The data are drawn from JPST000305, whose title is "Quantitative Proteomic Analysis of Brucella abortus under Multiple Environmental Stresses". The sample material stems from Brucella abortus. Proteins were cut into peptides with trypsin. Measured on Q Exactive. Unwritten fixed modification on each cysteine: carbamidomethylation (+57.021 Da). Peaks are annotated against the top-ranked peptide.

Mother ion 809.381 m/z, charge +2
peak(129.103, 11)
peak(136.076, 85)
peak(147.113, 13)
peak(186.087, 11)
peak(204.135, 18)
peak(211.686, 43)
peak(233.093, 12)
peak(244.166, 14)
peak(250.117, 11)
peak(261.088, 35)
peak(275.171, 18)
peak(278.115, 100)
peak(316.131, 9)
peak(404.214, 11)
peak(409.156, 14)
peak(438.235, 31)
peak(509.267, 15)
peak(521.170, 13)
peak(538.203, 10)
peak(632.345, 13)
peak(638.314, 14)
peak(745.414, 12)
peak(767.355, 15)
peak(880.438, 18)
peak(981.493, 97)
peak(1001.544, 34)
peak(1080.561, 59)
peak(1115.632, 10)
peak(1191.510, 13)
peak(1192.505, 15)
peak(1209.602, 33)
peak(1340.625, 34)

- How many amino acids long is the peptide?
  Length: 14 residues.

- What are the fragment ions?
  129.103 y1-H2O+
136.076 imm Y
147.113 y1+
204.135 y2+
250.117 a2+
261.088 b2-NH3+
275.171 y3+
278.115 b2+
409.156 b3+
438.235 y4+
509.267 y5+
521.170 b4-NH3+
538.203 b4+
638.314 y6+
767.355 y7+
880.438 y8+
981.493 y9+
1080.561 y10+
1209.602 y11+
1340.625 y12+

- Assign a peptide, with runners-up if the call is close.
  YNMEVTLEEAYAGK, very strong, 99%

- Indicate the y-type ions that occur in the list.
  y1, y2, y3, y4, y5, y6, y7, y8, y9, y10, y11 and y12.

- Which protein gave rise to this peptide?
  Chaperone protein DnaJ (dnaJ, Q57AD6), residues 123 to 136.

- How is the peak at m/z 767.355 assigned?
  m/z 767.355 is assigned as y7+, that is, the last 7 residues (EEAYAGK), charge 1+.

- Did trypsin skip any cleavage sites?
  Zero.